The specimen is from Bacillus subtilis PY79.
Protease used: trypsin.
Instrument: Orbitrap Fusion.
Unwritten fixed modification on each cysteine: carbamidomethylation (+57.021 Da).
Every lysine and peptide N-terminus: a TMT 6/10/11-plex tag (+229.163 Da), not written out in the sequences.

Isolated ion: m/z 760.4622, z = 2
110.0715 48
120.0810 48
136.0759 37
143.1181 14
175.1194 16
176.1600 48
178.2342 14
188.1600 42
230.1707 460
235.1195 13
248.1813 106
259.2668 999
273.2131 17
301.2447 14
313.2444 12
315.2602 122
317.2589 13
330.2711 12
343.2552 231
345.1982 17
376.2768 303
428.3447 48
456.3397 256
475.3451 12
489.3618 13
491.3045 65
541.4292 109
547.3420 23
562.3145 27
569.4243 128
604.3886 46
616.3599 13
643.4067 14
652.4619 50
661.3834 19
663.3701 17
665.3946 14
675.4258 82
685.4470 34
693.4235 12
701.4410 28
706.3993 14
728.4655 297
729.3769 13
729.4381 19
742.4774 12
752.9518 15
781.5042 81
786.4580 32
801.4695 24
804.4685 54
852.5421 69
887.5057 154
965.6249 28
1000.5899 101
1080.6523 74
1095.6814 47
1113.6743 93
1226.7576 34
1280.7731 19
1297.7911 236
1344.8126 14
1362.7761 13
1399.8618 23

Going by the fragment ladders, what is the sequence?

From precursor m/z 760.4622 and charge 2+, the neutral mass comes to 1518.910 Da.

y series from the C-terminal end, starting value H2O + H+ (19.018):
y1 376.2768: +357.2590 = K(+229.16)
y2 491.3045: +115.0277 = D
y3 604.3886: +113.0841 = L/I
y4 675.4258: +71.0372 = A
y5 804.4685: +129.0427 = E
From the last y ion to the whole peptide (MH+): 715.45 = a gap, perhaps E + K(+229.16), after taking off the terminal +229.16

From the N-terminus, the b series, with one proton (1.007) as its origin:
b1 343.2552: +342.2479 = L/I with the terminal +229.16
b2 456.3397: +113.0845 = L/I
b3 569.4243: +113.0846 = L/I

Given the precursor mass, the b ion at 569.4243 and the y ion at 804.4685 break bonds that are 147.03 apart: M(+15.99)

Matched peptide: LLIM[+15.9949]EALDK. Calculated mass: 1518.910 Da. The ladders do not distinguish L from I.

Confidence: 0.99
Peak assignments:
230.17: cleaved tag
315.26: a1
343.26: b1
376.28: y1
428.34: a2
456.34: b2
491.30: y2
541.43: a3
569.42: b3
604.39: y3
652.46: b4-CH4SO
675.43: y4
728.47: precursor-CH4SO²⁺
781.50: b5-CH4SO
786.46: y5-H2O
804.47: y5
852.54: b6-CH4SO
887.51: y6-CH4SO
965.62: b7-CH4SO
1000.59: y7-CH4SO
1080.65: b8-CH4SO
1113.67: y8-CH4SO